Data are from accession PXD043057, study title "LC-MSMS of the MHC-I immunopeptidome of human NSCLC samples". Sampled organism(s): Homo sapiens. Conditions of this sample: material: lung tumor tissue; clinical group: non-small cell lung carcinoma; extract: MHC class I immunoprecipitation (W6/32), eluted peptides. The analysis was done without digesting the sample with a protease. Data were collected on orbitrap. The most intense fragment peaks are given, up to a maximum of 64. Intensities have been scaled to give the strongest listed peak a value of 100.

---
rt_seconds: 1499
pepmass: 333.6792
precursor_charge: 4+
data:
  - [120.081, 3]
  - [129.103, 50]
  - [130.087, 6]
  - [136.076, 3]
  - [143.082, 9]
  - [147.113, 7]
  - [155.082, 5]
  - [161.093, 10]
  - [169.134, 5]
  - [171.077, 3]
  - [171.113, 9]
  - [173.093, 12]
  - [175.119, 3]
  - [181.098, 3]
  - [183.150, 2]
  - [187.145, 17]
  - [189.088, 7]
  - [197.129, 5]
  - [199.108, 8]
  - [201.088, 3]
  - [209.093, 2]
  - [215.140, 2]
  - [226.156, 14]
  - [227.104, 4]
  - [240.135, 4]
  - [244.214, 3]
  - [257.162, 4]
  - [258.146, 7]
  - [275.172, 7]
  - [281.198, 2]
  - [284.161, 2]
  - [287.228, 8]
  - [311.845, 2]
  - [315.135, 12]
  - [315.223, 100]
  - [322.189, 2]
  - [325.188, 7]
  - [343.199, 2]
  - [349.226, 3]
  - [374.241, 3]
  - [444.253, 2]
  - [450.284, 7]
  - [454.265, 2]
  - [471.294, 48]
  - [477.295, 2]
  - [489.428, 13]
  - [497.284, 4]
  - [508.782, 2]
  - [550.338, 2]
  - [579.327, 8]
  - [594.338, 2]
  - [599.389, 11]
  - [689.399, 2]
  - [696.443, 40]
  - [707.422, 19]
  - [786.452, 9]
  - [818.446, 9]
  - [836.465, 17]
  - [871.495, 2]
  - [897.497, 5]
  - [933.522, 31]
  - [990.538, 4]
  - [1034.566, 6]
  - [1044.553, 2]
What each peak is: {"322.189": "y2", "450.284": "y3", "579.327": "y4", "707.422": "y5", "836.465": "y6", "933.522": "y7", "311.845": "y7^3+", "1034.566": "y8", "201.088": "b2", "508.782": "y8-H2O^2+", "173.093": "a2", "120.081": "imm F"}
Suggested sequence: AEPTPEKEKRF (prob. 99%)
Elemental formula: C59H94N16O19; Calculated mass: 1330.6881 Da; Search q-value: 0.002; Protein match: Eukaryotic translation initiation factor 2-alpha kinase 1 (EIF2AK1, Q9BQI3); Species: Homo sapiens; Precursor neutral mass: 1330.688 Da